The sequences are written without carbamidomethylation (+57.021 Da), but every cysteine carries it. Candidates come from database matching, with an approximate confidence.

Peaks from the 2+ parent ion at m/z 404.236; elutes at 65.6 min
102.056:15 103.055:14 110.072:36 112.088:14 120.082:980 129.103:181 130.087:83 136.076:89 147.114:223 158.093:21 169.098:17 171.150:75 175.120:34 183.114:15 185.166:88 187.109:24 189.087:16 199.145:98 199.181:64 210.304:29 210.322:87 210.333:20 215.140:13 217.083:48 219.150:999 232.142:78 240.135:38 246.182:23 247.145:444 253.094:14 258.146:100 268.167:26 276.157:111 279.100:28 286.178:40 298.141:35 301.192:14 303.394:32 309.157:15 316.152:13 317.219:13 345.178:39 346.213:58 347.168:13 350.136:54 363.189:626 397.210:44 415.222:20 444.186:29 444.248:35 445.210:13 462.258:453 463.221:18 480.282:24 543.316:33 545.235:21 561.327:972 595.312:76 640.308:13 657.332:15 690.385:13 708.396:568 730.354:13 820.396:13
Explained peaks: 219.15 [a2]; 120.08 [immonium F]; 561.33 [y5]; 363.19 [y3]; 708.40 [y6]; 462.26 [y4]; 247.15 [b2]; 147.11 [y1]; 129.10 [y1-H2O]; 276.16 [y2]; 258.15 [y2-H2O]; 199.15 [int VV]; 130.09 [y1-NH3]; 171.15 [int VV-CO]; 346.21 [b3]; 217.08 [int SE]; 286.18 [int VVS]; 345.18 [y3-H2O]; 444.25 [y4-H2O]; 298.14 [int VSE-H2O]; 543.32 [y5-H2O]; 268.17 [int VVS-H2O]; 187.11 [int VS]; 415.22 [int VVSE]; 169.10 [int VS-H2O]; 189.09 [int SE-CO]; 102.06 [immonium E]; 690.39 [y6-H2O]; 316.15 [int VSE]
Call: VFVVSEK, almost certain
Modifications: none
Calculated monoisotopic mass: 806.4538 Da
Intensity explained: 85%
Bonds covered: 6 of 6
Measured neutral mass: 806.457 Da
Order not fixed by the main ion series: none

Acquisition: The sample was sourced from Drosophila melanogaster. Cleaved with trypsin. MS2 fragmentation method: HCD.